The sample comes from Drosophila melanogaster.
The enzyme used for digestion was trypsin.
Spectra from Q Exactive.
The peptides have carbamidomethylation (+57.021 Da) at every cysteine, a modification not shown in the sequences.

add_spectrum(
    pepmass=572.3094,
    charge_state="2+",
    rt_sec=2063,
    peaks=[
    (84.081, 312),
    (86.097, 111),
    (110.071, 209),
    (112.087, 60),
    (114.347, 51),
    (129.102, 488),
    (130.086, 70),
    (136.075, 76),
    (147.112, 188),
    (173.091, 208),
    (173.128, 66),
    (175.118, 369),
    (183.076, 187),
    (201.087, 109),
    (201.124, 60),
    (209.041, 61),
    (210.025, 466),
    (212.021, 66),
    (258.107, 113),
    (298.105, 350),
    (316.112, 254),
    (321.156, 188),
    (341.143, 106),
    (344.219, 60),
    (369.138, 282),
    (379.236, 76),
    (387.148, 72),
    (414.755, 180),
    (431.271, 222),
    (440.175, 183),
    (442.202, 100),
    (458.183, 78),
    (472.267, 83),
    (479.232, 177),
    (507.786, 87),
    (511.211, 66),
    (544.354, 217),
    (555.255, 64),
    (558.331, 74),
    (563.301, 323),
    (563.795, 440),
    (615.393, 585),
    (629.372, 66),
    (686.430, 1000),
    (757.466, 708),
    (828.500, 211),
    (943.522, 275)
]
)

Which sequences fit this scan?
  EADAAAAIQRK (0.99)

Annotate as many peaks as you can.
mz,ion
84.08,Imm-K-NH3
86.10,Imm-L/I
112.09,Imm-R-NH3
129.10,y1-H2O
130.09,y1-NH3
147.11,y1
173.09,a2
183.08,b2-H2O
201.09,b2
258.11,int(ADA)
298.11,b3-H2O
316.11,b3
369.14,b4-H2O
379.24,y7^2
387.15,b4
414.76,y8^2
431.27,y3
440.18,b5-H2O
458.18,b5
472.27,y9^2
507.79,y10^2
511.21,b6-H2O
544.35,y4
563.30,precursor-H2O^2
563.80,precursor-NH3^2
615.39,y5
686.43,y6
757.47,y7
828.50,y8
943.52,y9

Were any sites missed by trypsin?
Missed sites: 1, after R10.

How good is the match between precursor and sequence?
The calculated m/z is 572.3095, so the error is -0.1 ppm.